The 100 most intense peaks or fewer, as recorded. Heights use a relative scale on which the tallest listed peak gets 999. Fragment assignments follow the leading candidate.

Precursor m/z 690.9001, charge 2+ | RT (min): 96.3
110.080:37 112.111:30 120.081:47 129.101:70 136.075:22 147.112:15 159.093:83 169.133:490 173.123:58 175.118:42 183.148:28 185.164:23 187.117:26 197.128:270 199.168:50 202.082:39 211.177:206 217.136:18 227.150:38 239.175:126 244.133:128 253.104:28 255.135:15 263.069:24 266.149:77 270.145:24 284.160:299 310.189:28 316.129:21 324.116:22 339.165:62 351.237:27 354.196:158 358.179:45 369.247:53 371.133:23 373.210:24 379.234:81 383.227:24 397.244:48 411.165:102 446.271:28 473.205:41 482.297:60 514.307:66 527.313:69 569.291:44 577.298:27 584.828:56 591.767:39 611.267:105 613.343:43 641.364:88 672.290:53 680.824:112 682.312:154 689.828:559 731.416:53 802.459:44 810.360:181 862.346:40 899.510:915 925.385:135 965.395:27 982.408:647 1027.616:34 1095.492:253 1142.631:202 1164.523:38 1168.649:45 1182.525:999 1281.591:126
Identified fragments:
  159.093 imm(W)
  175.118 y1
  211.177 a2
  239.175 b2
  354.196 b3
  446.271 y4
  482.297 b4
  514.307 y9^2+
  731.416 y6
  802.459 y7
  899.510 y8
  1027.616 y9
  1142.631 y10
Sequences that fit: {"[Delta:H(2)C(2)]-VLDKPAWVSIAR": "weak"}
Observed mass: 1379.786 Da

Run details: Digestion enzyme: trypsin. Acquisition instrument: LTQ Orbitrap Elite.